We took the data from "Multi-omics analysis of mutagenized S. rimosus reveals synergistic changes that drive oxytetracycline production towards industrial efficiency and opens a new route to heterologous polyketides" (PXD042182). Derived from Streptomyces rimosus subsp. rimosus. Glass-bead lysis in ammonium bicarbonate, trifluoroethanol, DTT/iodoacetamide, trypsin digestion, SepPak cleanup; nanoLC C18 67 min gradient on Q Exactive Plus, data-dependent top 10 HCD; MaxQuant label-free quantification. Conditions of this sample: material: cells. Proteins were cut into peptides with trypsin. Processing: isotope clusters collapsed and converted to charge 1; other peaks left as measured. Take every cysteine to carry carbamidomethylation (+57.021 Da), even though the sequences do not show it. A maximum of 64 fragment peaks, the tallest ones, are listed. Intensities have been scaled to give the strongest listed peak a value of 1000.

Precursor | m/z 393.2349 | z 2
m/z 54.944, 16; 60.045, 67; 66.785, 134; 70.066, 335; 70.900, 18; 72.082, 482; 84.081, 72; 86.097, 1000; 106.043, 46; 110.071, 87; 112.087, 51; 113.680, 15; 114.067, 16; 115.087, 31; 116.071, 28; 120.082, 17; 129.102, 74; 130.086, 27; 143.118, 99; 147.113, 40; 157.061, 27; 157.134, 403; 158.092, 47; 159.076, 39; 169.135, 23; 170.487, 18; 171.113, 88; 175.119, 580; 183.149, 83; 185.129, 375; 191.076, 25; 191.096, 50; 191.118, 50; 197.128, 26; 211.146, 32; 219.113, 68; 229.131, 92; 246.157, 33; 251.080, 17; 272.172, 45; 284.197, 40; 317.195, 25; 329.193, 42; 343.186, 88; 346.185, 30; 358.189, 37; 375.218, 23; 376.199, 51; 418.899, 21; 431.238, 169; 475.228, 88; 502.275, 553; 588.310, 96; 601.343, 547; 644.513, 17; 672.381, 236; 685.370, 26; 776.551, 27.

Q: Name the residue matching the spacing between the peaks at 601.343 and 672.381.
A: The spacing comes out at 71.038. That corresponds to alanine (A), residue mass 71.037.

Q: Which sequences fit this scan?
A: LAVANAAR [0.99]

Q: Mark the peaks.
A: V immonium = 72.082 | L/I immonium = 86.097 | R-NH3 immonium = 112.087 | internal AV-CO = 143.118 | a2 = 157.134 | y1-NH3 = 158.092 | internal AV = 171.113 | y1 = 175.119 | b2 = 185.129 | y2-NH3 = 229.131 | y2 = 246.157 | b3 = 284.197 | y3 = 317.195 | y4 = 431.238 | y5 = 502.275 | y6 = 601.343 | y7 = 672.381

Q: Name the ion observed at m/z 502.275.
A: The m/z 502.275 peak is y5, meaning the last 5 residues (ANAAR), charge 1+.